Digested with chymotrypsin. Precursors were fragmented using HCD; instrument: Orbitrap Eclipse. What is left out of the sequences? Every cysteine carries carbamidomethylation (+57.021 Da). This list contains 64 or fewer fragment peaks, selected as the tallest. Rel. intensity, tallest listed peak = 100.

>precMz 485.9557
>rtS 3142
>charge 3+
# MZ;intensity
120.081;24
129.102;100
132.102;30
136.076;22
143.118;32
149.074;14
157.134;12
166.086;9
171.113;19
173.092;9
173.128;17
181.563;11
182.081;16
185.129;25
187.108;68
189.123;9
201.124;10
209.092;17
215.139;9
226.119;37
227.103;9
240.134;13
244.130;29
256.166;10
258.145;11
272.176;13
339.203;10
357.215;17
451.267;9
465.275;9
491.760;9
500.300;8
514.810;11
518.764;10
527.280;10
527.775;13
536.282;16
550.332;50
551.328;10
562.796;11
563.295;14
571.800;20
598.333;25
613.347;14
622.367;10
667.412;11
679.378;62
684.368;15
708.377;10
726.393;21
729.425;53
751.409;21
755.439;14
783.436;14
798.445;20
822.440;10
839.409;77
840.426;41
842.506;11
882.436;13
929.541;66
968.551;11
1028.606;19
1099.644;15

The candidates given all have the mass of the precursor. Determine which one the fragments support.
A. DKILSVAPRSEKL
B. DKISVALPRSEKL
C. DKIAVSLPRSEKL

The answer is C, DKIAVSLPRSEKL.

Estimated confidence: 99%
Labelled peaks: 132.102 is y1; 226.119 is b2-H2O; 227.103 is b2-NH3; 240.134 is internal AVS-H2O; 244.130 is b2; 258.145 is internal AVS; 339.203 is b3-H2O; 357.215 is b3; 465.275 is y8²⁺; 514.810 is y9²⁺; 550.332 is y10²⁺; 598.333 is internal PRSEK; 729.425 is y6; 842.506 is y7; 929.541 is y8; 1028.606 is y9; 1099.644 is y10